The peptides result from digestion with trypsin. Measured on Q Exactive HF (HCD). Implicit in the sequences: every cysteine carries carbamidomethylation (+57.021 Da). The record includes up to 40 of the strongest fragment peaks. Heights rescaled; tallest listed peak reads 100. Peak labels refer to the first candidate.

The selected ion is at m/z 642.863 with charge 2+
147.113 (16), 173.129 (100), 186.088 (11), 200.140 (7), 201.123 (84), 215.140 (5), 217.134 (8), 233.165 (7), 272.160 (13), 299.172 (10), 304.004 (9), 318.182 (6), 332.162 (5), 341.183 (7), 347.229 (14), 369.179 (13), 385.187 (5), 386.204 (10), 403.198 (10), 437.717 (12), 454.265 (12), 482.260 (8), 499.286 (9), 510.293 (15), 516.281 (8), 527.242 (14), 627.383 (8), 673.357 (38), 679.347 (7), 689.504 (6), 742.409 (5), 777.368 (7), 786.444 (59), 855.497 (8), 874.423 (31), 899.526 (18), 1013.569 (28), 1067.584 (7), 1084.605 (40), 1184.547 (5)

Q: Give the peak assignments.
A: [(147.113, "y1"), (173.129, "a2"), (186.088, "int AN"), (201.123, "b2"), (272.160, "b3"), (299.172, "int LAN"), (347.229, "y3"), (369.179, "b4-NH3"), (386.204, "b4"), (482.260, "b5-NH3"), (499.286, "b5"), (510.293, "y4"), (673.357, "y5"), (786.444, "y6"), (899.526, "y7"), (1013.569, "y8"), (1067.584, "y9-NH3"), (1084.605, "y9")]

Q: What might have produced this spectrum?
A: SLANIIYYSLK 0.99

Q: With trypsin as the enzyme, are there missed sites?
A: The peptide contains none.

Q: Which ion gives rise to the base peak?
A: That's a2 at m/z 173.129, in other words the first 2 residues (SL), charge 1+, minus CO.

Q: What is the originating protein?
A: ATP synthase F(1) complex subunit gamma, mitochondrial (ATP5F1C, P05631), residues 233 to 243.

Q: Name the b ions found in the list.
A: b2, b3, b4 and b5.